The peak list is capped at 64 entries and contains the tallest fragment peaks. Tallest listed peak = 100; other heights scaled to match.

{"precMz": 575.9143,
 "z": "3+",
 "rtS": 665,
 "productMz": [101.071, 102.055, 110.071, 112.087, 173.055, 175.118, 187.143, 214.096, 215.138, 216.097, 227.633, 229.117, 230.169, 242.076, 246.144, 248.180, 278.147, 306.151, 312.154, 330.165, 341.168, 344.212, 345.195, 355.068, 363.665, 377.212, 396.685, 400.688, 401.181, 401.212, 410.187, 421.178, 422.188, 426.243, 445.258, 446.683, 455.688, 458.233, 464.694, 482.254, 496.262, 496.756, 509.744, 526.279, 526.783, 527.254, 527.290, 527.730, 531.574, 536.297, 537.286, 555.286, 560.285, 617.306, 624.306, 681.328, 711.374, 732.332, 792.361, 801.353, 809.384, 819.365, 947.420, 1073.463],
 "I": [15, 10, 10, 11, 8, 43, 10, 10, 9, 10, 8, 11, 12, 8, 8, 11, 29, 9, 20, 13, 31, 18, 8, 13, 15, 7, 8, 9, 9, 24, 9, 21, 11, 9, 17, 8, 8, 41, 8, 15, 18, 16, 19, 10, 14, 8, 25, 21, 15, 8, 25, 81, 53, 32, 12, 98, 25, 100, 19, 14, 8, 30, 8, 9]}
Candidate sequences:
- [TMT6plex]-NTDGDSQGS[Phospho]PGPER 0.99
Elemental formula: C62[13C]4H106N20[15N]O31P
Order taken from the database: G8-S9, P12-E13
Ions assigned: 101.071 = Q immonium | 102.055 = E immonium | 112.087 = R-NH3 immonium | 173.055 = internal DG | 175.118 = y1 | 216.097 = internal SQ | 230.169 = tag ion | 278.147 = y5++ | 341.168 = y7-H3PO4++ | 344.212 = b1 | 401.212 = y3 | 445.258 = b2 | 458.233 = y4 | 555.286 = y5 | 560.285 = b3 | 617.306 = b4 | 624.306 = y6-H3PO4 | 681.328 = y7-H3PO4 | 732.332 = b5 | 801.353 = b6-H2O | 809.384 = y8-H3PO4 | 819.365 = b6 | 947.420 = b7 | 1073.463 = b9-H3PO4

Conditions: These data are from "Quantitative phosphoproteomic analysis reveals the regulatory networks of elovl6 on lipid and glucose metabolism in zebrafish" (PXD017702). Sample source (organism): Danio rerio. Peptides were produced with trypsin as the protease. Fragment spectra were generated by HCD and measured on Q Exactive Plus.